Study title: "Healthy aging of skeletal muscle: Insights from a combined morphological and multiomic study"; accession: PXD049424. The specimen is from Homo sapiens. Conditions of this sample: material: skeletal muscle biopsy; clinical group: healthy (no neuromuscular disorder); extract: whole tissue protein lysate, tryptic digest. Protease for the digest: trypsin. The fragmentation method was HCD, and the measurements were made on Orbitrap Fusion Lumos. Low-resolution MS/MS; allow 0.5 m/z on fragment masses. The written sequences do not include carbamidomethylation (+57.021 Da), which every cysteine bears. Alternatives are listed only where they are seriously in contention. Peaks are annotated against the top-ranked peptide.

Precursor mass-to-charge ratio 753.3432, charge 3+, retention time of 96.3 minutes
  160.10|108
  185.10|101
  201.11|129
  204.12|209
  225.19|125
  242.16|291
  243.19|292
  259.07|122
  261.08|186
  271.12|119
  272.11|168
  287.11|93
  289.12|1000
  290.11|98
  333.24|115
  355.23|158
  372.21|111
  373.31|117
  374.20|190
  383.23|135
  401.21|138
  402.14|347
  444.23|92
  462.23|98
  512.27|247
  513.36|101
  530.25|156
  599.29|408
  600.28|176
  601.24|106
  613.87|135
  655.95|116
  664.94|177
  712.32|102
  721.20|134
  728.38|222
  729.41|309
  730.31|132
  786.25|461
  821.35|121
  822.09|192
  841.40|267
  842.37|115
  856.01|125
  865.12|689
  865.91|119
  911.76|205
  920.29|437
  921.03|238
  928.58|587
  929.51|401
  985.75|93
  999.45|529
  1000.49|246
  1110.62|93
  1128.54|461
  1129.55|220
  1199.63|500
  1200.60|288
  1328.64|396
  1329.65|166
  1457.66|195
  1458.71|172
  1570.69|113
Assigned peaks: 204.12 is y2+; 333.24 is y3+; 462.23 is y4+; 599.29 is y5+; 728.38 is y6+; 841.40 is y7+; 928.58 is y8+; 999.45 is y9+; 1128.54 is y10+; 1199.63 is y11+; 1328.64 is y12+; 664.94 is y12++; 1457.66 is y13+; 729.41 is y13++; 1570.69 is y14+; 786.25 is y14++; 865.12 is y16++; 985.75 is y18++; 160.10 is b1+; 289.12 is b2+; 402.14 is b3+; 530.25 is b4+; 444.23 is y4-H2O+; 655.95 is y12-H2O++; 856.01 is y16-H2O++; 271.12 is b2-H2O+; 512.27 is b4-H2O+; 261.08 is a2+; 374.20 is a3+; 821.35 is y15++ or b15-H2O++; 513.36 is b4-H2O+ iso1; 842.37 is y7+ iso1; 929.51 is y8+ iso1; 1000.49 is y9+ iso1; 1129.55 is y10+ iso1; 1200.60 is y11+ iso1; 1329.65 is y12+ iso1; 1458.71 is y13+ iso1
Candidates:
1. (fo)-MELQSALEEAEASLEHEEGK [0.45]
Precursor neutral mass: 2257.008 Da